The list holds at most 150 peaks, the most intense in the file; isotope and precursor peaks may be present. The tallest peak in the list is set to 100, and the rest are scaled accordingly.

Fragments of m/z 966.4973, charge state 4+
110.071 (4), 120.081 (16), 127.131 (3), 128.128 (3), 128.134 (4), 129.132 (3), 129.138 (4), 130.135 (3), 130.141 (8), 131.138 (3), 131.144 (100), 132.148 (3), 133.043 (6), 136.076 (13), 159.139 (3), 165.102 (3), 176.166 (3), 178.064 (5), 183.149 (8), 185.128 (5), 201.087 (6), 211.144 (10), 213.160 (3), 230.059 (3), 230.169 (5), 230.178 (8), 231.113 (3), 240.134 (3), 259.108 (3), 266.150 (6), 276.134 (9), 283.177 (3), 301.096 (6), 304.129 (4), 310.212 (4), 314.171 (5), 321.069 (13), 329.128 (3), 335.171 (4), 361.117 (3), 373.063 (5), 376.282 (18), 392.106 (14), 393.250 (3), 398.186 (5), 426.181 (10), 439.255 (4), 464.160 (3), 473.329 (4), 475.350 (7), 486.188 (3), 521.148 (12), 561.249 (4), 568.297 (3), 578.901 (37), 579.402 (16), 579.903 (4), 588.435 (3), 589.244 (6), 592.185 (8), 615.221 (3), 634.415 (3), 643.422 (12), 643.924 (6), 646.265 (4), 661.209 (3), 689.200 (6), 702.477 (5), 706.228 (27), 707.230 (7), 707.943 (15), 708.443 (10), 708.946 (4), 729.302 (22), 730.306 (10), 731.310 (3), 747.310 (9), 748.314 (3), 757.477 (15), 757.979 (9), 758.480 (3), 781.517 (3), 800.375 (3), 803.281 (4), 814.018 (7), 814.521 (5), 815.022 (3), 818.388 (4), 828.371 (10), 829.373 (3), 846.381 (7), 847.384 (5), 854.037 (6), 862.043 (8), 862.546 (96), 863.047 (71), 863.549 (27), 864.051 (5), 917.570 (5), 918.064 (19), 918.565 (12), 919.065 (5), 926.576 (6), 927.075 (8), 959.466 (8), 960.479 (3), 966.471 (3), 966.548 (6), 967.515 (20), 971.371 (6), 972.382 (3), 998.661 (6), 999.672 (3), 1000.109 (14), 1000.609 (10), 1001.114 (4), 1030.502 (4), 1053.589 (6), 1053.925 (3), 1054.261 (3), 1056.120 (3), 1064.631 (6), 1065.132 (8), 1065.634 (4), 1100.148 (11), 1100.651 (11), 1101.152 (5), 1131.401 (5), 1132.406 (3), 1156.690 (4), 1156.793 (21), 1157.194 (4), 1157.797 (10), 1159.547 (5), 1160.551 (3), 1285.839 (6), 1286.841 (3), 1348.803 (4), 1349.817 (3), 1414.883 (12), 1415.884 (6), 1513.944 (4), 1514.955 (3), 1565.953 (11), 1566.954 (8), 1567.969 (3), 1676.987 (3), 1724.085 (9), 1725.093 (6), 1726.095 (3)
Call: C(+57.02)C(+57.02)AEANPPAC(+57.02)YGTVLAEFQPLVEEPK(+229.16)NLVK(+229.16) (secure)
Calculated monoisotopic mass: 3861.9509 Da | Precursor mass error: +2.4 ppm | Backbone bonds with an ion: 23 of 29 | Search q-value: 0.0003 | Protein match: Albumin (Alb, P07724) | Neutral mass: 3861.960 Da | Order not shown by the fragments: P8-A9, Y11-V14, P25-K26
Ions assigned: 120.081 -> immonium F | 127.131 -> tag reporter | 128.128 -> tag reporter | 128.134 -> tag reporter | 129.132 -> tag reporter | 129.138 -> tag reporter | 130.135 -> tag reporter | 130.141 -> tag reporter | 131.138 -> tag reporter | 131.144 -> tag reporter | 132.148 -> tag reporter+i | 133.043 -> a1 | 136.076 -> immonium Y | 183.149 -> int. PL-28 | 185.128 -> int. LA | 201.087 -> int. AE | 211.144 -> int. PL | 213.160 -> int. VL | 230.169 -> intact tag | 266.150 -> int. PPA | 276.134 -> int. FQ | 310.212 -> int. PLV | 314.171 -> int. LAE | 321.069 -> b2 | 329.128 -> int. PAC(+57.02) | 361.117 -> int. C(+57.02)AE | 376.282 -> y1 | 392.106 -> b3 | 426.181 -> int. PPAC(+57.02) | 439.255 -> int. PLVE | 475.350 -> y2 | 521.148 -> b4 | 568.297 -> int. PLVEE | 578.901 -> y6(2+) | 579.402 -> y6(2+)+i | 579.903 -> y6(2+)+2i | 588.435 -> y3 | 589.244 -> int. PPAC(+57.02)Y | 592.185 -> b5 | 634.415 -> y7-18(2+) | 643.422 -> y7(2+) | 643.924 -> y7(2+)+i | 646.265 -> int. PPAC(+57.02)YG | 689.200 -> b6-17 | 702.477 -> y4 | 706.228 -> b6 | 707.230 -> b6+i | 707.943 -> y8(2+) | 708.443 -> y8(2+)+i | 708.946 -> y8(2+)+2i | 757.477 -> y9(2+) | 757.979 -> y9(2+)+i | 758.480 -> y9(2+)+2i | 781.517 -> int. PK(+229.16)NLV | 803.281 -> b7 | 814.018 -> y10(2+) | 814.521 -> y10(2+)+i | 815.022 -> y10(2+)+2i | 854.037 -> y11-17(2+) | 862.546 -> y11(2+) | 863.047 -> y11(2+)+i | 863.549 -> y11(2+)+2i | 864.051 -> y11(2+)+3i | 917.570 -> y12-18(2+) | 918.064 -> y12-17(2+) | 918.565 -> y12-17(2+)+i | 919.065 -> y12-17(2+)+2i | 926.576 -> y12(2+) | 927.075 -> y12(2+)+i | 971.371 -> b9 | 972.382 -> b9+i | 1000.109 -> y13(2+) | 1000.609 -> y13(2+)+i | 1001.114 -> y13(2+)+2i | 1056.120 -> y14-17(2+) | 1064.631 -> y14(2+) | 1065.132 -> y14(2+)+i | 1065.634 -> y14(2+)+2i | 1100.148 -> y15(2+) | 1100.651 -> y15(2+)+i | 1101.152 -> y15(2+)+2i | 1131.401 -> b10 | 1132.406 -> b10+i | 1156.690 -> y16(2+) | 1156.793 -> y6 | 1157.194 -> y16(2+)+i | 1157.797 -> y6+i | 1285.839 -> y7 | 1286.841 -> y7+i | 1414.883 -> y8 | 1415.884 -> y8+i | 1513.944 -> y9 | 1514.955 -> y9+i | 1724.085 -> y11 | 1725.093 -> y11+i | 1726.095 -> y11+2i

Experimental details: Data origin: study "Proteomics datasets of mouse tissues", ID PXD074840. Sample organism: Mus musculus. Conditions of this sample: strain: C57BL/6N; sex: male and female mixed in TMT set. Protein cleavage by trypsin. Instrument and fragmentation method: Orbitrap Exploris 240, HCD.